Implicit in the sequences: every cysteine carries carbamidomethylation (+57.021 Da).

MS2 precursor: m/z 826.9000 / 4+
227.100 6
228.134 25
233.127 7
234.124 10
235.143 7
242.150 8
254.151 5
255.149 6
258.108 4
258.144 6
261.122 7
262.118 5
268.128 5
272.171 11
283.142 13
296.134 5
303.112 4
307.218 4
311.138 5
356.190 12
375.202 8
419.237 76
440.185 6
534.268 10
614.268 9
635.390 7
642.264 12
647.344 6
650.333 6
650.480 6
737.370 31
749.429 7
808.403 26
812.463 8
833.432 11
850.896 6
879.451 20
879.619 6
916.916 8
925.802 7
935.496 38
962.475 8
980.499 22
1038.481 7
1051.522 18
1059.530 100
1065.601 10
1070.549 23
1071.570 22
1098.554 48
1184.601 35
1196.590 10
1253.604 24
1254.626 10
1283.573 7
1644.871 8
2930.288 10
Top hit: LITHGLGGEGYLNFMGNEFGHPEWLDFPR as its M+1 isotope
Assignment confidence: moderate
Other candidates: LITHGLGGEGYLN[Deamidated]FMGNEFGHPEWLDFPR [very low]
Protein match: 1,4-alpha-glucan-branching enzyme (GBE1, Q04446) | Position in protein: 525-553 | Protein's organism: Homo sapiens | Precursor neutral mass: 3303.571 Da (M+1 peak)
Ion assignments (first sequence): 1059.530 (y8); 419.237 (y3); 1098.554 (b11); 935.496 (b10); 228.134 (int. LN); 1253.604 (y10); 272.171 (y2); 833.432 (y6); 1196.590 (y9); 534.268 (y4); 234.124 (int. NF-CO); 962.475 (y7); 375.202 (int. LNF); 749.429 (b8); 635.390 (b6); 850.896 (y14 2+); 255.149 (y2-NH3); 647.344 (y5); 296.134 (int. THG); 262.118 (int. NF); 303.112 (int. MGN)

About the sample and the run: The biological material was derived from Homo sapiens. Experimental condition: material: colon mucosa biopsy (sigmoid); clinical group: healthy control; method: nanoLC C18, Q Exactive Plus, positive DDA, label-free. Proteins were subjected to digestion with trypsin. How were the ions fragmented? By HCD.